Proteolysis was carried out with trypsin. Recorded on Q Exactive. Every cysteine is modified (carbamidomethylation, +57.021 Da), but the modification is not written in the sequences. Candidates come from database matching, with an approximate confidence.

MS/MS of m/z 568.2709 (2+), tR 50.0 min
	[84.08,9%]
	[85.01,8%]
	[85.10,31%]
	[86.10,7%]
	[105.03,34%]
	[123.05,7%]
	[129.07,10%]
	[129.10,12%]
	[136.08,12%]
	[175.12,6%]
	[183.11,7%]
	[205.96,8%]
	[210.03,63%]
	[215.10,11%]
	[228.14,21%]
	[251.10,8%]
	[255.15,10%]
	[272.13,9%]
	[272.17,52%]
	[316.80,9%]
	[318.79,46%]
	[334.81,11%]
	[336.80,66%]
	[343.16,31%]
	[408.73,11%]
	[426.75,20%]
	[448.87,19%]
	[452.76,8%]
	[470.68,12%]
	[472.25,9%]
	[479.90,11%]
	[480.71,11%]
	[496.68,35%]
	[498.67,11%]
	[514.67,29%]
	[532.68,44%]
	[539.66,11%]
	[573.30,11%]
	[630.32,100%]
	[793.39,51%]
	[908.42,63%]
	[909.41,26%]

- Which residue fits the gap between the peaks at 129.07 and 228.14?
  The residue matching the gap of 99.07 is valine (V), residue mass 99.07.

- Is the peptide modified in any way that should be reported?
  None.

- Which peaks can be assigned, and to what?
  y1 +R	175.12
y2 +P	272.17
y4 +AE	472.25
y5 +T	573.30
y6 +G	630.32
y7 +Y	793.39
y8 +D	908.42
b2 +AG	129.07
b3 +V	228.14
b4 +D	343.16
y2-NH3	255.15
internal-GVD	272.13
immonium Y	136.08

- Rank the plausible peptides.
  AGVDYGTAEPR
Reliability: 0.99